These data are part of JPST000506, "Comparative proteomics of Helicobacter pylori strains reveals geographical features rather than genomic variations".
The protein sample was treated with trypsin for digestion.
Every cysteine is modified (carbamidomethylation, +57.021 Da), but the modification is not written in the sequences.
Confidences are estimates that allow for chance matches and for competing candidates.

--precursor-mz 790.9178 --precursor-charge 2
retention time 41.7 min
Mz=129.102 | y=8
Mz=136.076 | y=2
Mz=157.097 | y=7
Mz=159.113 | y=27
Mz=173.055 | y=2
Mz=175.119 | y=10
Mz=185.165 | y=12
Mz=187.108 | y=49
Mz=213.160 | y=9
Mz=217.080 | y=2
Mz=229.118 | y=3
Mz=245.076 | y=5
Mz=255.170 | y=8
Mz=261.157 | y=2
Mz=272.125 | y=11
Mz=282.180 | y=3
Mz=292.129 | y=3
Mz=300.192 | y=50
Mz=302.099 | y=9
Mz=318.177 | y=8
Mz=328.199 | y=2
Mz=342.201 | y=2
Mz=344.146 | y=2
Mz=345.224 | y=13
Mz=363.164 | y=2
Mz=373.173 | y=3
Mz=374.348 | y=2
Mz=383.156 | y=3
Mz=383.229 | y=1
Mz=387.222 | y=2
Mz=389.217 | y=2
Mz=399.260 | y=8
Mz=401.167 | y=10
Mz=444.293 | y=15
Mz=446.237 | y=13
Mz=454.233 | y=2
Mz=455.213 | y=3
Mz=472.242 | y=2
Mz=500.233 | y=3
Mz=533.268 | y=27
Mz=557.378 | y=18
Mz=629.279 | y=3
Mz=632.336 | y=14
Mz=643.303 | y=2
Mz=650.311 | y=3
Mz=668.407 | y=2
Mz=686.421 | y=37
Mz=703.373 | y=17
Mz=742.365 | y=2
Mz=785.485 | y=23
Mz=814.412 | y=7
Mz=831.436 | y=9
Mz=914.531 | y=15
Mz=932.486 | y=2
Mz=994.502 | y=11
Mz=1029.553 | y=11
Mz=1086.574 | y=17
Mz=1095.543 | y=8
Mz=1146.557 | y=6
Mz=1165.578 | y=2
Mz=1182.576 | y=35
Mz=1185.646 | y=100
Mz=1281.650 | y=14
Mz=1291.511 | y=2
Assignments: y2 +NK (261.157), y3 +G (318.177), y4 +A (389.217), y5 +G (446.237), y6 +S (533.268), y7 +V (632.336), y8 +A (703.373), y9 +Q (831.436), y10 +Y (994.502), y11 +T (1095.543), y12 +S (1182.576), y13 +V (1281.650), b2 +SV (187.108), b3 +I (300.192), b4 +V (399.260), y1-H2O (129.102), y9-NH3 (814.412), b3-H2O (282.180), a2 (159.113), internal VI-CO (185.165), internal VI (213.160), internal YQ (292.129), internal YQA (363.164), Y immonium (136.076)
Shortlist: {"SVIVSTYQAVSGAGNK": "99%"}
Elemental formula: C68H113N19O24
Precursor error: +0.3 ppm
Matched intensity: 48%
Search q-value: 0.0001
Observed mass: 1579.821 Da
Residues whose order the peaks leave open: S1-V2, N15-K16